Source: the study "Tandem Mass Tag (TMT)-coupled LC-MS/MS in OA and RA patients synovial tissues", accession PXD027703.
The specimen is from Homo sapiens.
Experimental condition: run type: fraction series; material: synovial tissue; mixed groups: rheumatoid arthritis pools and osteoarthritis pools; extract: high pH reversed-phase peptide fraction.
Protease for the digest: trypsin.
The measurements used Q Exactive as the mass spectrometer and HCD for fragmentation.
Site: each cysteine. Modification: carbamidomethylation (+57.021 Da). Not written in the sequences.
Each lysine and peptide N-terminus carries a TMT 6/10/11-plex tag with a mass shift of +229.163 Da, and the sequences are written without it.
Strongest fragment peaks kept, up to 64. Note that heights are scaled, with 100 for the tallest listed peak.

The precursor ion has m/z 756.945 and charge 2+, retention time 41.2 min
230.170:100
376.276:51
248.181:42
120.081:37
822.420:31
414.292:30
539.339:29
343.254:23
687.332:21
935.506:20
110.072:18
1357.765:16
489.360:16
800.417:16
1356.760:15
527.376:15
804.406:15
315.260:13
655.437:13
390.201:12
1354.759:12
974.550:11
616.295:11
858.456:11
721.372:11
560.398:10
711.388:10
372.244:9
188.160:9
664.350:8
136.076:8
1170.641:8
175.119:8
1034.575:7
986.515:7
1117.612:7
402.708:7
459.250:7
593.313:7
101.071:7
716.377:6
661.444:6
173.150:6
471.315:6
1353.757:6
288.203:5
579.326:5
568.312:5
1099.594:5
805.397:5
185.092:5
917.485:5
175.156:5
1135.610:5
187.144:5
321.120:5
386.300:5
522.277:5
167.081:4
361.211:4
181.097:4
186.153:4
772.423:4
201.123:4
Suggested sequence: LAIQFGN[Deamidated]YK (confidence 95%)
Elemental formula: C66[13C]8H115N13[15N]2O18
Matched intensity: 46%
Protein match: Biglycan (BGN, P21810)
Measured neutral mass: 1511.875 Da
Matched peaks: immonium Q = 101.07, immonium F = 120.08, immonium Y = 136.08, intact tag = 230.17, a1 = 315.26, b1 = 343.25, y1 = 376.28, a2 = 386.30, b2 = 414.29, b3 = 527.38, y2 = 539.34, b4 = 655.44, y4 = 711.39, y5 = 858.46, b7 = 974.55, y6 = 986.52, y7 = 1099.59, y8 = 1170.64